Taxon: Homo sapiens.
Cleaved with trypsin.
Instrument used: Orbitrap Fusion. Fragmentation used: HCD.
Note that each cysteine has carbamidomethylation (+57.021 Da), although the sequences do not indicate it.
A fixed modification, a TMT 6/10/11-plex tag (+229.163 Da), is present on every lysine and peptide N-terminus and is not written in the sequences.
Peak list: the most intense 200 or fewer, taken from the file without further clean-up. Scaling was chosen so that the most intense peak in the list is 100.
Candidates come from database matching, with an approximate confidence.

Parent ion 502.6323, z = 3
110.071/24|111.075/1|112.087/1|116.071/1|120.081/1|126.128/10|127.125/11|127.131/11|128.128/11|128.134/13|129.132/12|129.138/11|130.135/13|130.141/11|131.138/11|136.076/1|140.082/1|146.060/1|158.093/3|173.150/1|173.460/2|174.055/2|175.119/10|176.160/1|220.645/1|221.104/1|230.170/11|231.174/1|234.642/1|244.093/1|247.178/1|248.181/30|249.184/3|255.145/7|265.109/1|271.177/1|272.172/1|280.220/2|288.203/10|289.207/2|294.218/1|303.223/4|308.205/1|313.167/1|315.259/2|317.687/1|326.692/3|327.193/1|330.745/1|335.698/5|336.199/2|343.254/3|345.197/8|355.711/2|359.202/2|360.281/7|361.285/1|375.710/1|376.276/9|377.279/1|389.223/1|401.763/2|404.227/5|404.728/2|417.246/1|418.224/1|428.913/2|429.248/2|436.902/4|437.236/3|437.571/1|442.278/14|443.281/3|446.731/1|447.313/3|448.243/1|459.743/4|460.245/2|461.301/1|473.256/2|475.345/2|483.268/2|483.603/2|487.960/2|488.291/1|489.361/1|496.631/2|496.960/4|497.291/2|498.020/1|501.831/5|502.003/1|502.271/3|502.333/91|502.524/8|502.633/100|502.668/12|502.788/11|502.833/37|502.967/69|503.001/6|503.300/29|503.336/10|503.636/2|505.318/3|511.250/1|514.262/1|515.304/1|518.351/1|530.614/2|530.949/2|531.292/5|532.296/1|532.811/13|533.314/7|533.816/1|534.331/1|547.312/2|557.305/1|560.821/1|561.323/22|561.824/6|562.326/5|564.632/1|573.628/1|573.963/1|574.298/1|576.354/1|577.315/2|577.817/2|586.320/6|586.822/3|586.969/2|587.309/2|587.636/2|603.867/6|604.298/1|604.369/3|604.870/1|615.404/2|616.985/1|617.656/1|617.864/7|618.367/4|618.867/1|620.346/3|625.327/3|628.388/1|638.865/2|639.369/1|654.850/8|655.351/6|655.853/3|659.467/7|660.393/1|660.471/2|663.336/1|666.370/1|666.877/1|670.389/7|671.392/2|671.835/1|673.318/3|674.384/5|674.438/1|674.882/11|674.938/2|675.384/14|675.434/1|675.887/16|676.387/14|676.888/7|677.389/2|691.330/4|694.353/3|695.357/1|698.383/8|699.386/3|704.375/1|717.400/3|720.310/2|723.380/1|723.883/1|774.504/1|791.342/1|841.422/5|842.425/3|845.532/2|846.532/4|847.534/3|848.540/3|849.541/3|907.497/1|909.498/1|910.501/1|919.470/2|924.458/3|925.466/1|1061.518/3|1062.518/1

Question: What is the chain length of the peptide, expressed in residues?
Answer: The peptide is 9 residues long.

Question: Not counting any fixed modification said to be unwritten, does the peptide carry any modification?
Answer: Modifications to report: none.

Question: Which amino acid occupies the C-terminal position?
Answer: Residue: arginine (R).

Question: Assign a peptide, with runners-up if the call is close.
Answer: KTNFDGLPR (99%)

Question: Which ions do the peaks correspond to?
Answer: 175.119 is y1, 272.172 is y2, 442.278 is y4, 557.305 is y5, 704.375 is y6, 919.470 is y8, 294.218 is b1(2+), 401.763 is b3(2+), 532.811 is b5(2+), 561.323 is b6(2+), 617.864 is b7(2+), 158.093 is y1-NH3, 255.145 is y2-NH3, 496.631 is p-H2O(3+), 496.960 is p-NH3(3+), 502.633 is p(3+), 112.087 is Imm-R-NH3, 120.081 is Imm-F, 230.170 is tag ion, 126.128 is tag reporter, 127.125 is tag reporter, 127.131 is tag reporter, 128.128 is tag reporter, 128.134 is tag reporter, 129.132 is tag reporter, 129.138 is tag reporter, 130.135 is tag reporter, 130.141 is tag reporter, 131.138 is tag reporter, 231.174 is tag ion M+1, 443.281 is y4 M+1, 497.291 is p-NH3(3+) M+1, 533.314 is b5(2+) M+1, 533.816 is b5(2+) M+2, 561.824 is b6(2+) M+1, 562.326 is b6(2+) M+2, 618.367 is b7(2+) M+1, 618.867 is b7(2+) M+2